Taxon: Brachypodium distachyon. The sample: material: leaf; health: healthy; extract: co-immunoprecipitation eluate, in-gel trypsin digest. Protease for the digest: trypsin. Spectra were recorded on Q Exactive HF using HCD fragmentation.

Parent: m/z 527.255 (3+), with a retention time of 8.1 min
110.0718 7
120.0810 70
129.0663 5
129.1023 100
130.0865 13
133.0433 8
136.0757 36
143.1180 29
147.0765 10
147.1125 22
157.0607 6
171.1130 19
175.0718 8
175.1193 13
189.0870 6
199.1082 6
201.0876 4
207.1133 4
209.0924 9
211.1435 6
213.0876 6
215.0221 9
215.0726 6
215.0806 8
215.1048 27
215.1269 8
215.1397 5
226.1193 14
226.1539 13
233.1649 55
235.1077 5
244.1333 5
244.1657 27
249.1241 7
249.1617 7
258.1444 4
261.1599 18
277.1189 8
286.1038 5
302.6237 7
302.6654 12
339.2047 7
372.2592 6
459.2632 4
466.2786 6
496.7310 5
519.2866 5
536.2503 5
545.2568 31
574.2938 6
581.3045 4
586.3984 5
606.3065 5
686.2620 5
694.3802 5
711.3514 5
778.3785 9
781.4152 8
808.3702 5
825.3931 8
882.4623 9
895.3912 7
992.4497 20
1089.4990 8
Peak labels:
Imm-F 120.0810
y1-18 129.1023
y1-17 130.0865
y1 147.1125
a2 233.1649
y2-18 258.1444
b2 261.1599
y9(2+) 496.7310
y4 519.2866
y10-18(2+) 536.2503
y10(2+) 545.2568
y5 606.3065
y7 808.3702
y8 895.3912
y9 992.4497
y10 1089.4990
Hits:
1. LFETPPSSDSDKEK (0.99)
Modifications: none
Formula: C68H106N16O27
Calculated monoisotopic mass: 1578.7413 Da
Share of listed intensity explained: 46%
Bonds covered: 8 of 13
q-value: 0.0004
From protein: Haloacid dehalogenase-like hydrolase domain-containing protein (LOC100823594, A0A2K2D206)
Residues: 140-153
Residues whose order the peaks leave open: L1-F2, E3-T4, S8-D9, D11-E13